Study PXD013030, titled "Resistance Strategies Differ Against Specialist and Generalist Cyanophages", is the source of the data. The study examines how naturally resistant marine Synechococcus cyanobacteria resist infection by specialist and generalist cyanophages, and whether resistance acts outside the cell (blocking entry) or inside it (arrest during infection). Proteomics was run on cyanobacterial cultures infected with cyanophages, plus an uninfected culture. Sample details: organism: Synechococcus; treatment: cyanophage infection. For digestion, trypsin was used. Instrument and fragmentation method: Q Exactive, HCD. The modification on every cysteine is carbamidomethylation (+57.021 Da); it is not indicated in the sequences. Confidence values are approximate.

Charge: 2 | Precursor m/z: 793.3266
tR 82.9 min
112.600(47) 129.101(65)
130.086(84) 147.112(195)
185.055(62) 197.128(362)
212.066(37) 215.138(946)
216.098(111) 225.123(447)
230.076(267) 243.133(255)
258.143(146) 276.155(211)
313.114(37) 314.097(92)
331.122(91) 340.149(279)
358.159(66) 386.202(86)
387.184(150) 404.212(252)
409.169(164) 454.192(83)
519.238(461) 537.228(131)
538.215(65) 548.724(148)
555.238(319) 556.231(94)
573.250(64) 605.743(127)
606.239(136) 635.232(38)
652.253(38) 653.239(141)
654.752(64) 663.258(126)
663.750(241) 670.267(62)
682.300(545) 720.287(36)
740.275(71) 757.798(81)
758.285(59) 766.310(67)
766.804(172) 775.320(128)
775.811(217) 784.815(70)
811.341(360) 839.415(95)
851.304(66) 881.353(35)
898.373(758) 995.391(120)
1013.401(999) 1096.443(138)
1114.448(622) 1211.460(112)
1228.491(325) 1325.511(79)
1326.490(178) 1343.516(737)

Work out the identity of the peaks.
- 129.10: y1-H2O
- 130.09: y1-NH3
- 147.11: y1
- 215.14: a2
- 216.10: int NT
- 225.12: b2-H2O
- 230.08: int DN
- 243.13: b2
- 258.14: y2-H2O
- 276.16: y2
- 313.11: int DNT-H2O
- 331.12: int DNT
- 340.15: b3-H2O
- 358.16: b3
- 386.20: y3-H2O
- 387.18: y3-NH3
- 404.21: y3
- 454.19: b4-H2O
- 519.24: y4
- 548.72: y9-H2O 2+
- 555.24: b5-H2O
- 573.25: b5
- 605.74: y10-H2O 2+
- 606.24: y10-NH3 2+
- 663.26: y11-H2O 2+
- 663.75: y11-NH3 2+
- 670.27: b6-H2O
- 682.30: y5
- 720.29: y12-NH3 2+
- 758.29: b7-NH3
- 784.82: precursor-NH3 2+
- 811.34: y6
- 881.35: y7-NH3
- 898.37: y7
- 995.39: y8-H2O
- 1013.40: y8
- 1096.44: y9-H2O
- 1114.45: y9
- 1211.46: y10-NH3
- 1228.49: y10
- 1325.51: y11-H2O
- 1326.49: y11-NH3
- 1343.52: y11

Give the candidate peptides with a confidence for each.
ELDNTDSEYDQEK
Reliability: confident

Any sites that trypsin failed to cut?
No missed sites.